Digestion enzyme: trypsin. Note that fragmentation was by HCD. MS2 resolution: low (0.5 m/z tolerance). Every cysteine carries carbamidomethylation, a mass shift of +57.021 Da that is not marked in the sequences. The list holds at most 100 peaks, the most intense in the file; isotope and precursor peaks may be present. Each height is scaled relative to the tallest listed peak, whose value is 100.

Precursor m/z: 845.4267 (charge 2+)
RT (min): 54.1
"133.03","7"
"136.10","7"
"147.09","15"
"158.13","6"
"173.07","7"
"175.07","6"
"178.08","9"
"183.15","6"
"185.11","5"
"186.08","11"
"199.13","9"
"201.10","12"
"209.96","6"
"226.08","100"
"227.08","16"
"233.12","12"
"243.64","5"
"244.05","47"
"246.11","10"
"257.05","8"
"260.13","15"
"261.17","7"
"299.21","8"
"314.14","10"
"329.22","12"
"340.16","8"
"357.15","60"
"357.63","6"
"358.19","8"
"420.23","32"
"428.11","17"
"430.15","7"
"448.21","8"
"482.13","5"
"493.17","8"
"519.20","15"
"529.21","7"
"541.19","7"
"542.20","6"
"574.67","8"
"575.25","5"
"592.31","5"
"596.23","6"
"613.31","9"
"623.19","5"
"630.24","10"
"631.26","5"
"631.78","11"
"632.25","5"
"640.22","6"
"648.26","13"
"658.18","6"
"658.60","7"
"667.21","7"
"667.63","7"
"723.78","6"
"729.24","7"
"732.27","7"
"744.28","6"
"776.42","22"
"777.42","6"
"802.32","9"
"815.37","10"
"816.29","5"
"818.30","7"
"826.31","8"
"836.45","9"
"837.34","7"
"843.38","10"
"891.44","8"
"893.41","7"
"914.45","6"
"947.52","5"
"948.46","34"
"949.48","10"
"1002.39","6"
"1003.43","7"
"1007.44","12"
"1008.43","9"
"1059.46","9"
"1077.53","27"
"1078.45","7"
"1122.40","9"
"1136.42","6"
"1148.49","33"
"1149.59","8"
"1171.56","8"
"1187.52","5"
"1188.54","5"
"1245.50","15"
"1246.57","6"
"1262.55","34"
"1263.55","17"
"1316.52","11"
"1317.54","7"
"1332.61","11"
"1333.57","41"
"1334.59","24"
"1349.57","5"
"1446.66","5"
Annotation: 226.08 b2-H2O; 357.15 b3; 244.05 b2; 1333.57 y12; 948.46 y8; 1262.55 y11; 1148.49 y10; 420.23 y3; 1077.53 y9; 1334.59 y12 isotope; 776.42 y6; 428.11 b4; 1263.55 y11 isotope; 519.20 y4; 260.13 y2; 1245.50 y11-NH3; 147.09 y1; 648.26 y5; 329.22 a3; 1316.52 y12-NH3; 631.78 y11^2; 630.24 y5-H2O; 949.48 y8 isotope; 1059.46 y9-H2O; 836.45 parent-H2O^2; 613.31 b6; 574.67 y10^2; 340.16 b3-NH3; 1149.59 y10 isotope; 1171.56 b11; 891.44 y7; 1078.45 y9 isotope; 1317.54 y12-NH3 isotope; 1246.57 y11-NH3 isotope; 914.45 b9; 596.23 b6-NH3; 542.20 b5; 777.42 y6 isotope; 723.78 y13^2; 1446.66 y13
Top hit: (carb)-SLLANAEGDKEVCIK
Est. probability: 0.90
Next best: -
Mods: carbamylation on the N-terminus | Formula: C70H120N20O26S | Precursor error: -0.9 ppm | Bonds covered: 13 of 14 | Residues the ladder does not order: S1-L2